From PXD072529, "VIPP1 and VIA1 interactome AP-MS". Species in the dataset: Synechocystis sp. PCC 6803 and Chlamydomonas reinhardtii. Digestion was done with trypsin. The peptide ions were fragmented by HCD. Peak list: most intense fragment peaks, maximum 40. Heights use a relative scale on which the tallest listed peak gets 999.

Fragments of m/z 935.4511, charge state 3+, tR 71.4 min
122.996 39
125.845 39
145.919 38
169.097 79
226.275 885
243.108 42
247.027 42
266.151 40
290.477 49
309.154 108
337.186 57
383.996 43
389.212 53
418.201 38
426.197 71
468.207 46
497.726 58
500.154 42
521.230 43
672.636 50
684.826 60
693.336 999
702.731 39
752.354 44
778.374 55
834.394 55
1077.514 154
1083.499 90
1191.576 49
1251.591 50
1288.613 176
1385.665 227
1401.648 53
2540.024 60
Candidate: EGTPTPEAQTAPAPAPPNPDLEAYNQK
Reliability: fairly high, 90%
Modified residues: none | Molecular formula: C122H186N32O44 | Calculated monoisotopic mass: 2803.3301 Da | Error: +0.5 ppm | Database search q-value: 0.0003
Assigned peaks:
* 169.10 = internal AP
* 243.11 = internal NQ
* 266.15 = internal PAP
* 309.15 = internal PPN
* 337.19 = internal APAP
* 389.21 = y(3)
* 426.20 = internal PEAQ
* 468.21 = b(5)-H2O
* 521.23 = internal PPNPD
* 684.83 = y(12)-NH3²⁺
* 693.34 = y(12)²⁺
* 752.35 = y(6)
* 1077.51 = y(9)
* 1083.50 = b(11)
* 1191.58 = y(10)
* 1251.59 = b(13)
* 1288.61 = y(11)
* 1385.67 = y(12)
* 1401.65 = b(15)-H2O